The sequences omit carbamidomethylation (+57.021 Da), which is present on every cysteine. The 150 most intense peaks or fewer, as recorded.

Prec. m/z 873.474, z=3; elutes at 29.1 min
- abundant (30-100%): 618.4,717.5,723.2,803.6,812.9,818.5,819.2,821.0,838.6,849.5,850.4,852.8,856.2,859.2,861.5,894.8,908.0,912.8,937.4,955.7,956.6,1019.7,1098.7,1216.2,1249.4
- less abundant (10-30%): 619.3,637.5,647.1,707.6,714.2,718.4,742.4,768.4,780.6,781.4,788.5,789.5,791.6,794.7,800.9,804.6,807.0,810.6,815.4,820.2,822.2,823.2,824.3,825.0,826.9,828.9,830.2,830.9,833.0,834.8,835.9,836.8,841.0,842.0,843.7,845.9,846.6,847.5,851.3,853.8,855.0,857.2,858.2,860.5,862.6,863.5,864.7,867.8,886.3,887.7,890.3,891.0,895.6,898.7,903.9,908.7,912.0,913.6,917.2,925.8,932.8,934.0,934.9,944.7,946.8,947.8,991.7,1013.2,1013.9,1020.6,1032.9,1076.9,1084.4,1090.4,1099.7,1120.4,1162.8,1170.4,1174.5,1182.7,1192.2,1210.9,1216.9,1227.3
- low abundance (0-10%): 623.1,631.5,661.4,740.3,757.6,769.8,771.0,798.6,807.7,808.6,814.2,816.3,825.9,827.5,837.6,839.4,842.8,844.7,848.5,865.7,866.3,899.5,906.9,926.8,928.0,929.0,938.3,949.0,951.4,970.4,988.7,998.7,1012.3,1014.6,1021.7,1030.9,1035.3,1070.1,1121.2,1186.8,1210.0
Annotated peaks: y6 = 707.6; y9 +PSK = 1019.7; y11(2+) +NK = 631.5; y14(2+) +SFE = 812.9; b8 = 768.4; y9 M+1 = 1020.6
Peptide call: KGGHSSTLPESFENKPSKPIPKPR 90%
Mods: none
Formula: C116H188N34O35
Calculated mass: 2617.3976 Da
Intensity explained: 5%
Cleavages seen: 5 of 23
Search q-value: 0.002
Organism: Mus musculus
Neutral mass: 2617.400 Da

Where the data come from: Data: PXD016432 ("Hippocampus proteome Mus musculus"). Sampled organism(s): Mus musculus. Hippocampus total protein extracted, in-solution digested with trypsin/LysC; nanoLC C18 gradient 3–40% acetonitrile over 50 min, Orbitrap Fusion, data-dependent top-40 CID/HCD; MaxQuant label-free quantification. Cleavage enzyme: trypsin. Data were collected with CID fragmentation on Orbitrap Fusion ETD. Fragments were measured at unit resolution, so match them within 0.5 m/z.